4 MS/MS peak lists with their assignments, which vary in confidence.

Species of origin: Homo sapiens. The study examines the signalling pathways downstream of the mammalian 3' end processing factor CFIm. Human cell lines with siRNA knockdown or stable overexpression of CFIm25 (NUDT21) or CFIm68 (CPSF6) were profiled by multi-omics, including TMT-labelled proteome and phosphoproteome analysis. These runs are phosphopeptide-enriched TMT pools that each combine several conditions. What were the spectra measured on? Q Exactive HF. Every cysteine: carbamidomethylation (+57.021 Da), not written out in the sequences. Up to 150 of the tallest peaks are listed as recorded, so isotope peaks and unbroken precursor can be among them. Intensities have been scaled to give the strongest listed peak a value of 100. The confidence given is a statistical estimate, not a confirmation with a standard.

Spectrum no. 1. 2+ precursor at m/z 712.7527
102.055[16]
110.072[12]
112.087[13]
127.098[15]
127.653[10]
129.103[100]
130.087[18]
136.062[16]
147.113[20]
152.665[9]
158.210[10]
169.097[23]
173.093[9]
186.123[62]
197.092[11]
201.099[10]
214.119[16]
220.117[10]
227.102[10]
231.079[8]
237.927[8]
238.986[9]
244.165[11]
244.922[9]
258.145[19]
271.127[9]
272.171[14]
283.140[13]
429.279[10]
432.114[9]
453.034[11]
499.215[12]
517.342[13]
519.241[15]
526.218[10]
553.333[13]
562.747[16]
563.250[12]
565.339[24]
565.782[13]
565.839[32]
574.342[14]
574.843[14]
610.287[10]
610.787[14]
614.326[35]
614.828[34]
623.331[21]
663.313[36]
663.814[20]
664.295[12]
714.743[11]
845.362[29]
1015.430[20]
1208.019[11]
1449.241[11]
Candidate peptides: no confident match

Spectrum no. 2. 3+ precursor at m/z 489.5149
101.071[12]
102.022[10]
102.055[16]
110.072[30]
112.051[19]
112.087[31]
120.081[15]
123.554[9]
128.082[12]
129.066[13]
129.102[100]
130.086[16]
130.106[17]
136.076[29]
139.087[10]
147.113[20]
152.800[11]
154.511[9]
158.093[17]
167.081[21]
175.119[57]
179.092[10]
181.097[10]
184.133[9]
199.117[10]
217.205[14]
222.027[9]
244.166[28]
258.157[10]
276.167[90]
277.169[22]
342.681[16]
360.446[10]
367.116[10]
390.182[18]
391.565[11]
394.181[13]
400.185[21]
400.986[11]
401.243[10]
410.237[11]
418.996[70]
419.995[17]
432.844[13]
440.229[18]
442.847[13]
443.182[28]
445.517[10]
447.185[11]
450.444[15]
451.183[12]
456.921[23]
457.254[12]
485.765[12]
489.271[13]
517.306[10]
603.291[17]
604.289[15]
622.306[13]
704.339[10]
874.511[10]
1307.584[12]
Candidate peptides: no confident match

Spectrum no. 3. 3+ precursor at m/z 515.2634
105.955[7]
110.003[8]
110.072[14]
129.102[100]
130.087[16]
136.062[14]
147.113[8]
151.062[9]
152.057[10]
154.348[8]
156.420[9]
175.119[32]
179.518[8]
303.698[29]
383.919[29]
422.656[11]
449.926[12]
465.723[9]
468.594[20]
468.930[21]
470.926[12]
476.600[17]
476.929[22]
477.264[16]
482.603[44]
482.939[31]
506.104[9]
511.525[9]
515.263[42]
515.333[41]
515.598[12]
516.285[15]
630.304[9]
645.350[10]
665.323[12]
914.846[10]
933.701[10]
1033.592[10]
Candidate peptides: no peptide assigned

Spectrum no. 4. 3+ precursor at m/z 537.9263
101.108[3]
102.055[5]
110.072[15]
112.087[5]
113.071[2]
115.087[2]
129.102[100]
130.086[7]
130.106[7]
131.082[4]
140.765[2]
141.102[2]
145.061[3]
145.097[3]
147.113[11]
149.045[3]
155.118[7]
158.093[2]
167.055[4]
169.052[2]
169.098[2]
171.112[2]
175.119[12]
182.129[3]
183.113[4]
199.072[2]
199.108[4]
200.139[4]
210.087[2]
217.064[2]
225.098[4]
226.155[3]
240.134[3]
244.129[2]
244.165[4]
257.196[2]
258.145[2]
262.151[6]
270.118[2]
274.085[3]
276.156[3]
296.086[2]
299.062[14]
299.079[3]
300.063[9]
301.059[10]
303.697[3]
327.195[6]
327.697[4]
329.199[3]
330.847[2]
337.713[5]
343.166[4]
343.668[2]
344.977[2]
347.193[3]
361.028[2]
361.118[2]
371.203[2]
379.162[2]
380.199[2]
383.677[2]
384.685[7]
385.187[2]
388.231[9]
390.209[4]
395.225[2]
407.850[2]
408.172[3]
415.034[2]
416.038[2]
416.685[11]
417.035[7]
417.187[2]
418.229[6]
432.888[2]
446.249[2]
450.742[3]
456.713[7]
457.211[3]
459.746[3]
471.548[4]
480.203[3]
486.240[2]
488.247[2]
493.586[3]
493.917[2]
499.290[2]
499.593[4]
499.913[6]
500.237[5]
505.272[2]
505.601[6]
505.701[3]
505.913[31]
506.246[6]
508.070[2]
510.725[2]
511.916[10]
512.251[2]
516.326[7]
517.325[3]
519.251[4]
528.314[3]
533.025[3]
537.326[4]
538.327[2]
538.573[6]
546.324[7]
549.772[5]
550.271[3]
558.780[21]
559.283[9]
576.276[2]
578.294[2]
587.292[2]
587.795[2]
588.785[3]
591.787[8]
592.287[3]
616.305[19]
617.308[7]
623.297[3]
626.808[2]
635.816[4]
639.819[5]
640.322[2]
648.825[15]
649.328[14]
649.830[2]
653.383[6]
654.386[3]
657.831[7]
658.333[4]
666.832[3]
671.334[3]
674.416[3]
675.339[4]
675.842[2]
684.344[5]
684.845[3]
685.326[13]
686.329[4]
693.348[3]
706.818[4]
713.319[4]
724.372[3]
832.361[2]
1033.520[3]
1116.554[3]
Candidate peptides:
- KAPTT[+79.9663]DEDKKAAEK (90%)
- KAPT[+79.9663]TDEDKKAAEK (10%)
Order not shown by the fragments: K1-A2, P3-T5
Fragment assignments, assuming the first:
mz,ion
129.102,y1-H2O
558.780,y10-H3PO4++
147.113,y1
559.283,y10-H3PO4++ iso1
130.086,y1-NH3
657.831,y12-H3PO4++
130.106,y1-H2O iso1
546.324,y5
418.229,y4
102.055,E immonium
684.344,b13-H3PO4++
337.713,y6++
658.333,y12-H3PO4++ iso1
706.818,y12++
200.139,b2
183.113,b2-NH3
471.548,y12+++
276.156,y2
684.845,b13-H3PO4++ iso1
1033.520,y9
101.108,a1
674.416,y6
450.742,y8-H2O++
459.746,y8++
347.193,y3
329.199,y6-NH3++
693.348,y13-H3PO4++
528.314,y5-H2O
182.129,b2-H2O
1116.554,y10-H3PO4
395.225,y7++
505.272,parent-H3PO4+++
258.145,y2-H2O